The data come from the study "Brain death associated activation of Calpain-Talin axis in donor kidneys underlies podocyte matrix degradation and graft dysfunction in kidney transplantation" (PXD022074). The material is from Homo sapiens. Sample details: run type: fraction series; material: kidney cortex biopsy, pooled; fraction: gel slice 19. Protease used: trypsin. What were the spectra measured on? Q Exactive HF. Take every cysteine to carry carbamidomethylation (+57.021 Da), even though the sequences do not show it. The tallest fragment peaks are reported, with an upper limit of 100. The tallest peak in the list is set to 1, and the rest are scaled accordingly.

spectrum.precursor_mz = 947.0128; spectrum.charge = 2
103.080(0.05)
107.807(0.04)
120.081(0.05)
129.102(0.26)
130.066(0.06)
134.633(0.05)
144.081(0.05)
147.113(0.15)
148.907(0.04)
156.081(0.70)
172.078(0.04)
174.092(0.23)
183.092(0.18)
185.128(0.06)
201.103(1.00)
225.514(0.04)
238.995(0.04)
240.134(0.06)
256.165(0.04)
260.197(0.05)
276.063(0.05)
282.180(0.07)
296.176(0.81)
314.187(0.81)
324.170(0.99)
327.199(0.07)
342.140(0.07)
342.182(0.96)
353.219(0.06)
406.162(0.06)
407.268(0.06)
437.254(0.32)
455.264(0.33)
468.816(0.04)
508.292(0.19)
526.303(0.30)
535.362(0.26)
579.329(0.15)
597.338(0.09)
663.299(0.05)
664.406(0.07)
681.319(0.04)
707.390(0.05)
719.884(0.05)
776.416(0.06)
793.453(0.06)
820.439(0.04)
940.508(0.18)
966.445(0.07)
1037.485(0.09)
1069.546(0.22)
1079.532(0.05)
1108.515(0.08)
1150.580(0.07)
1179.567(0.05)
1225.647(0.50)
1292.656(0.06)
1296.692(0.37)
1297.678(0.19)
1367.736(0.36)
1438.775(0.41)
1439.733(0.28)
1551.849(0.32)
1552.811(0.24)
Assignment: [Acetyl]-WLLAAAGVEFEEKFIK - 0.70; another sequence or form - 0.30
Ions assigned: [(147.113, "y1 +K"), (260.197, "y2 +I"), (407.268, "y3 +F"), (535.362, "y4 +K"), (664.406, "y5 +E"), (793.453, "y6 +E"), (940.508, "y7 +F"), (1069.546, "y8 +E"), (1225.647, "y10 +GV"), (1296.692, "y11 +A"), (1367.736, "y12 +A"), (1438.775, "y13 +A"), (719.884, "y13^2"), (1551.849, "y14 +L"), (776.416, "y14^2"), (342.182, "b2 +[Acetyl]-WL"), (455.264, "b3 +L"), (526.303, "b4 +A"), (597.338, "b5 +A"), (129.102, "y1-H2O"), (324.170, "b2-H2O"), (437.254, "b3-H2O"), (508.292, "b4-H2O"), (579.329, "b5-H2O"), (707.390, "b7-H2O"), (201.103, "a1"), (314.187, "a2"), (185.128, "internal-LA"), (256.165, "internal-LAA"), (406.162, "internal-EFE"), (120.081, "F immonium")]